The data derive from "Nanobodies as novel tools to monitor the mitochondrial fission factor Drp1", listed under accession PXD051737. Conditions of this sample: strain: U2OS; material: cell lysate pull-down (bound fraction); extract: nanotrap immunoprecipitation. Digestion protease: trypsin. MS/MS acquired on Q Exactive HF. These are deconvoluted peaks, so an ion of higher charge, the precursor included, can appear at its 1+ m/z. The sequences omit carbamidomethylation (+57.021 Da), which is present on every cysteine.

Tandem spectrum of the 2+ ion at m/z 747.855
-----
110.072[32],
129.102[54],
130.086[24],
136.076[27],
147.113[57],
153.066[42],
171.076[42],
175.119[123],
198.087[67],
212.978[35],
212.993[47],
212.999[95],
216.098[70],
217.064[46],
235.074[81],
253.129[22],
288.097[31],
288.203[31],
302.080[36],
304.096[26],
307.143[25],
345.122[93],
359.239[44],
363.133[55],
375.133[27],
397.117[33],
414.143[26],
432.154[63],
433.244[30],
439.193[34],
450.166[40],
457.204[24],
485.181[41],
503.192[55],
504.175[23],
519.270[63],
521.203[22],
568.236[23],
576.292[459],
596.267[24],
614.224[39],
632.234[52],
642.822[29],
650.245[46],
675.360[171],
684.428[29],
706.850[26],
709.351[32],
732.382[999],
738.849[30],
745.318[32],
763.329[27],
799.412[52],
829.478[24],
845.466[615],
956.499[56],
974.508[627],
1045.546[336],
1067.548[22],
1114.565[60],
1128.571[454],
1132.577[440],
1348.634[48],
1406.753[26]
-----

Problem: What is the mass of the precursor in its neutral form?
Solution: 1493.695 Da, which is the difference m/z − 1.00728 multiplied by 2.

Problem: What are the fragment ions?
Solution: 175.119 (y(1)), 288.203 (y(2)), 359.239 (y(3)), 519.270 (y(4)), 576.292 (y(5)), 675.360 (y(6)), 732.382 (y(7)), 845.466 (y(8)), 974.508 (y(9)), 1045.546 (y(10)), 1132.577 (y(11)), 216.098 (b(3)), 363.133 (b(4)), 450.166 (b(5)), 521.203 (b(6)), 650.245 (b(7)), 763.329 (b(8)), 956.499 (y(9)-H2O), 1114.565 (y(11)-H2O), 1348.634 (y(13)-H2O), 198.087 (b(3)-H2O), 345.122 (b(4)-H2O), 432.154 (b(5)-H2O), 457.204 (b(6)-CH4SO), 503.192 (b(6)-H2O), 632.234 (b(7)-H2O), 745.318 (b(8)-H2O), 738.849 (parent-H2O 2+), 217.064 (int. SM[+15.9949]-H2O), 235.074 (int. SM[+15.9949])

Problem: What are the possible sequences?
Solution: AGSM[+15.9949]SAELGVGCALR [almost certain, 99%]

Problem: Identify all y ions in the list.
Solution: y1, y2, y3, y4, y5, y6, y7, y8, y9, y10 and y11.

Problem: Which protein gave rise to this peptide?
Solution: Pyridoxal phosphate homeostasis protein (PLPBP, O94903), residues 4 to 18.